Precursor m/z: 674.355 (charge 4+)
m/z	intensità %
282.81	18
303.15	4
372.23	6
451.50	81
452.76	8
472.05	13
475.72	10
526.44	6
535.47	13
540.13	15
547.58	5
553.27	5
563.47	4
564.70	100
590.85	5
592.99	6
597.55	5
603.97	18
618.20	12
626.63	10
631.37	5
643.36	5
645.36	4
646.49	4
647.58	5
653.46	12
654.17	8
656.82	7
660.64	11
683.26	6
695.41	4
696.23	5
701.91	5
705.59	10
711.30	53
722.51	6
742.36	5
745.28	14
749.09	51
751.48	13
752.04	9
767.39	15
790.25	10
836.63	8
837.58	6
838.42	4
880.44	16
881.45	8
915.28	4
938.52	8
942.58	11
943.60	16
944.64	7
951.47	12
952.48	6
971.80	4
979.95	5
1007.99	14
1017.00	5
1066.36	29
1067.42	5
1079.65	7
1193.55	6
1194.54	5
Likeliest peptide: (+42.01)-MESYDVIANQPVVIDNGSGVIK(+304.21)
Assignment confidence: firm, 99%
Mods: acetylation on the N-terminus and a TMTpro tag on K22 | Theoretical neutral mass: 2693.3907 Da | Share of listed intensity explained: 47% | Source protein: Alpha-centractin (Actr1a, P61164) | Neutral mass: 2693.391 Da | Order not shown by the fragments: M1-E2, S3-Y4, D5-V6, N9-Q10, P11-V12, I14-V20
What each peak is: y1 (451.50) | y2 (564.70) | y2++ (282.81) | y9++ (603.97) | y10++ (653.46) | y12++ (751.48) | b2 (303.15) | b4 (553.27) | b6 (767.39) | b7 (880.44) | b8 (951.47) | b10 (1193.55) | b12++ (695.41) | b13++ (745.28) | b20++ (1066.36) | b3-H2O (372.23) | b7 13C (881.45) | b8 13C (952.48) | b10 13C (1194.54)

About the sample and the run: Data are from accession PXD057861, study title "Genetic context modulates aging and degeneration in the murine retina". Taxon: Mus musculus. Conditions of this sample: material: retina; mixed conditions: nine mouse strains at 4, 12 and 18 months, both sexes, plus pooled carrier channel. Proteolytic enzyme: trypsin. Spectra were recorded on Orbitrap Eclipse using CID fragmentation. Fragment masses are of low resolution, good to about 0.5 m/z.